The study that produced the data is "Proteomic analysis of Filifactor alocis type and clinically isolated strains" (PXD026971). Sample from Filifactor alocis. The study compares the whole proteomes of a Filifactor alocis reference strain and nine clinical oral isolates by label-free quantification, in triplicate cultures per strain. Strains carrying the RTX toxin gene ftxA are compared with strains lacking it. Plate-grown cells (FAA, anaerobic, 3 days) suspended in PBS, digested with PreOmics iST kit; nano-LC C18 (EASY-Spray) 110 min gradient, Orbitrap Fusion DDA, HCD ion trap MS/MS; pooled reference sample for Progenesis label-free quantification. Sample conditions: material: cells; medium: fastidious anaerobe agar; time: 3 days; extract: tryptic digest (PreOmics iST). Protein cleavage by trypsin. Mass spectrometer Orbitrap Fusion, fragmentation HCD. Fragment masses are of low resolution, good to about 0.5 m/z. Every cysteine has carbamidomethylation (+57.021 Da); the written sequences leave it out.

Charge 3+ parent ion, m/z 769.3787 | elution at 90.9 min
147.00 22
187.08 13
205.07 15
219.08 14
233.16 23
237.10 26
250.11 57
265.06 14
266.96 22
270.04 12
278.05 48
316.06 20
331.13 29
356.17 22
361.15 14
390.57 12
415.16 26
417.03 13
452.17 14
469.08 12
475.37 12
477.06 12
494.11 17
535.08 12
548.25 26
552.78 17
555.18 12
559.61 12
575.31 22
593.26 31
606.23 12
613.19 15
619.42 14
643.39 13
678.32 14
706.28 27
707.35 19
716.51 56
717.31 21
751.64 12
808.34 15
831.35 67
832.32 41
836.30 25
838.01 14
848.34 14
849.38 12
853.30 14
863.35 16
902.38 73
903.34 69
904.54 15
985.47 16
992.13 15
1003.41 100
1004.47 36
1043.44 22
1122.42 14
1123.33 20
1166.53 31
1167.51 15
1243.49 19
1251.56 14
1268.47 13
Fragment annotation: y1 at 147.00, y3 at 331.13, y7 at 716.51, y8 at 831.35, y9 at 902.38, y10 at 1003.41, y11 at 1166.53, b2 at 278.05, b4 at 494.11, b5 at 593.26, b6 at 706.28, b7 at 853.30, y10-H2O at 985.47, b3-H2O at 361.15, b4-NH3 at 477.06, b7-NH3 at 836.30, b10-H2O at 1122.42, b11-H2O^2 at 643.39, a2 at 250.11, y7+i at 717.31, y8+i at 832.32, y10+i at 1004.47, y11+i at 1167.51
Leading candidate: NYTDVLFGETYTADGNTIAIK
Estimated probability: 99%
Mods: none
Formula: C103H156N24O36
Monoisotopic mass: 2305.1114 Da
Backbone bonds with an ion: 12 of 20
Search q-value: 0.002